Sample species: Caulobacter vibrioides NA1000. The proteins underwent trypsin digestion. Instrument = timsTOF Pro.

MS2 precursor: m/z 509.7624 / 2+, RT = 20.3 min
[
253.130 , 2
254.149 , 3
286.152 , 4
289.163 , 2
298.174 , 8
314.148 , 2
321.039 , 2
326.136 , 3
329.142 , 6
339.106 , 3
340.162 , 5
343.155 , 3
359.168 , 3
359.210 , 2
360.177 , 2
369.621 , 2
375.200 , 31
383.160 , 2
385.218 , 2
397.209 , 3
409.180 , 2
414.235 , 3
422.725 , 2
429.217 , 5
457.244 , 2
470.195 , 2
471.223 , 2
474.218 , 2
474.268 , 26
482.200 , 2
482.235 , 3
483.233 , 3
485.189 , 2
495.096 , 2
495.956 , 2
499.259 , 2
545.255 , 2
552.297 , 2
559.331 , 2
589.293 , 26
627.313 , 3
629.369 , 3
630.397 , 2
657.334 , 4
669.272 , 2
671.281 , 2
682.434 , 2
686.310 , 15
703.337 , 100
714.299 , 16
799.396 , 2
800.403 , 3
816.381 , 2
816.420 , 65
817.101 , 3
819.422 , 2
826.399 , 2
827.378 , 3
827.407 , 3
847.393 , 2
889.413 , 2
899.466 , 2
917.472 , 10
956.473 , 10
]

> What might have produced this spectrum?
TTINDVAER [0.99]

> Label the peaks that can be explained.
  286.152 y2-H2O
  298.174 b3-H2O
  375.200 y3
  457.244 y4-NH3
  474.268 y4
  545.255 b5
  589.293 y5
  686.310 y6-NH3
  703.337 y6
  799.396 y7-NH3
  816.420 y7
  826.399 b8-H2O
  827.378 b8-NH3
  899.466 y8-H2O
  917.472 y8

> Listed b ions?
b5.

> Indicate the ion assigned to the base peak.
Assignment for m/z 703.337: y6, i.e. the last 6 residues (NDVAER), charge 1+.

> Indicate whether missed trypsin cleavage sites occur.
It has none.

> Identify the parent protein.
LacI-family transcriptional regulator (CCNA_01020, A0A0H3C5A4), residues 2 to 10.